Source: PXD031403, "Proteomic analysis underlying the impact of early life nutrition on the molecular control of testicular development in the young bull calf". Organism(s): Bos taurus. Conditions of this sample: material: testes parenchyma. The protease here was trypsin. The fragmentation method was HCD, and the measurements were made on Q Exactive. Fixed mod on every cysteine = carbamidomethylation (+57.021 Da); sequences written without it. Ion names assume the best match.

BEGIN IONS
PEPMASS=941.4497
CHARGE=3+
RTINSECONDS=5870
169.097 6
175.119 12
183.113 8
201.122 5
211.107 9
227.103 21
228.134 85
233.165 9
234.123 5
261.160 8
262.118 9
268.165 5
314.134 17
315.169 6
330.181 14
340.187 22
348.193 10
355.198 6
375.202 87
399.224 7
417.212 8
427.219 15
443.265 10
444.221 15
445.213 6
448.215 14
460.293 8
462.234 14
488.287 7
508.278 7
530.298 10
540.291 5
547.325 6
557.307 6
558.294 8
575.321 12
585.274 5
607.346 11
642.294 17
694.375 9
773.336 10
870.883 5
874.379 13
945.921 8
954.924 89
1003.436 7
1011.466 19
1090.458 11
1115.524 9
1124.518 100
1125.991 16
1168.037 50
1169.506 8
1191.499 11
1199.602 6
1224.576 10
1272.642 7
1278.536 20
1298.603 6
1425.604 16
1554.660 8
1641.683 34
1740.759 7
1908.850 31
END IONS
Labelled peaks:
175.119,y1
448.215,y4
585.274,y5
642.294,y6
773.336,y7
874.379,y8
1003.436,y9
1090.458,y10
1191.499,y11
1278.536,y12
1425.604,y13
1554.660,y14
1641.683,y15
1740.759,y16
870.883,y16++
1908.850,y18
954.924,y18++
1011.466,y19++
1124.518,y21++
1168.037,y22++
1224.576,y23++
228.134,b2
375.202,b3
488.287,b4
575.321,b5
945.921,y18-H2O++
211.107,b2-NH3
557.307,b5-H2O
558.294,b5-NH3
460.293,a4
547.325,a5
169.097,int. PA
183.113,int. LS-H2O
201.122,int. LS
227.103,int. PE
233.165,int. FL-CO
234.123,int. NF-CO
261.160,int. FL
262.118,int. NF
268.165,int. PAV
314.134,int. SPE
330.181,int. FLS-H2O
340.187,int. PEL
348.193,int. FLS
355.198,int. PAVS
427.219,int. LSPE
462.234,int. NFLS
508.278,int. PELPA
607.346,int. PELPAV
Best match: LNFLSPELPAVSEFSTSETMGHSADR [near certain]
Mods: none
Chemical formula: C122H188N32O43S
Calculated mass: 2821.3229 Da
Precursor mass error: +1.6 ppm
Intensity explained: 88%
Bonds covered: 20 of 25
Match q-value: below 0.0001
Species: Bos taurus
Measured neutral mass: 2821.327 Da
Order taken from the database: L1-N2, P6-E7, P9-A10, S23-D25